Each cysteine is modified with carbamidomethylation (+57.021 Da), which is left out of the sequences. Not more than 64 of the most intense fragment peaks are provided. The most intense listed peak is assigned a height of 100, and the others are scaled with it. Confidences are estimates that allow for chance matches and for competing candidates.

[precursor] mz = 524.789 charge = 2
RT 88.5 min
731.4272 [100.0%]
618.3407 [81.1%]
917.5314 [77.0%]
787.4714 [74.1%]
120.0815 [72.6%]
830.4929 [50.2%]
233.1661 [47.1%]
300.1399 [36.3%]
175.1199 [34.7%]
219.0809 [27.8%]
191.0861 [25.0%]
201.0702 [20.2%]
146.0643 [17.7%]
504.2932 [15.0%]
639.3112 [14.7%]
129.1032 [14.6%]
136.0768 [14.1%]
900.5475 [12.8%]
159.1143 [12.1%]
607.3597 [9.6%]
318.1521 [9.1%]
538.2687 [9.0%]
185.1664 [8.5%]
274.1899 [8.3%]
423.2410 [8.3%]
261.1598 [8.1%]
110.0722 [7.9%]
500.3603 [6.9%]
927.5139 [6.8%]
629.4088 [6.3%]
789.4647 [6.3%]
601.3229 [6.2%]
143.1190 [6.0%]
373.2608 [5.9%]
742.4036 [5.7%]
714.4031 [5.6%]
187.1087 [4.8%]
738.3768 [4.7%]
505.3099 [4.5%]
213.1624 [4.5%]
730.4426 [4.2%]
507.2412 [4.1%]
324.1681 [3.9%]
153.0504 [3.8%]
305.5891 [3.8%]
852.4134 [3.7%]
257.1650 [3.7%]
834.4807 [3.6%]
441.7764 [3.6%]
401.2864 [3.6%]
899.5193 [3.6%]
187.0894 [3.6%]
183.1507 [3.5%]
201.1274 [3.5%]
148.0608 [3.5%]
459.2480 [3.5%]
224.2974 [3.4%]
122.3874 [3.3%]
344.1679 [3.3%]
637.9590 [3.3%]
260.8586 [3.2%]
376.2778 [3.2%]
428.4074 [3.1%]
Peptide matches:
#1 MSVLNMVVR [0.99]
Modified residues: none
Molecular formula: C44H81N13O12S2
Cleavages seen: 8 of 8
Protein match: Pre-rRNA-processing protein TSR1 homolog (TSR1, Q2NL82)
Position in protein: 591-599
Taxon: Homo sapiens
Fragment ions: 159.1143 [internal SV-CO], 175.1199 [y1], 185.1664 [internal VL-CO], 187.1087 [internal SV], 191.0861 [a2], 201.0702 [b2-H2O], 213.1624 [internal VL], 219.0809 [b2], 257.1650 [y2-NH3], 274.1899 [y2], 300.1399 [b3-H2O], 318.1521 [b3], 373.2608 [y3], 504.2932 [y4], 601.3229 [y5-NH3], 618.3407 [y5], 714.4031 [y6-NH3], 731.4272 [y6], 830.4929 [y7], 899.5193 [y8-H2O], 917.5314 [y8]

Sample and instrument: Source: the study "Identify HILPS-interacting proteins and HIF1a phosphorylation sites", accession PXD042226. This one is from Homo sapiens. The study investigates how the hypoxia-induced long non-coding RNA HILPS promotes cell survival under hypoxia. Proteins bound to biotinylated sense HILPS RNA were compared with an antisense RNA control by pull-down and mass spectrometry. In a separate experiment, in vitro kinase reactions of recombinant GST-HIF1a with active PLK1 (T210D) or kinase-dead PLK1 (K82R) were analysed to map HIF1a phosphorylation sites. Proteolytic enzyme: trypsin. The mass spectrometer used was Q Exactive, with HCD as the fragmentation method.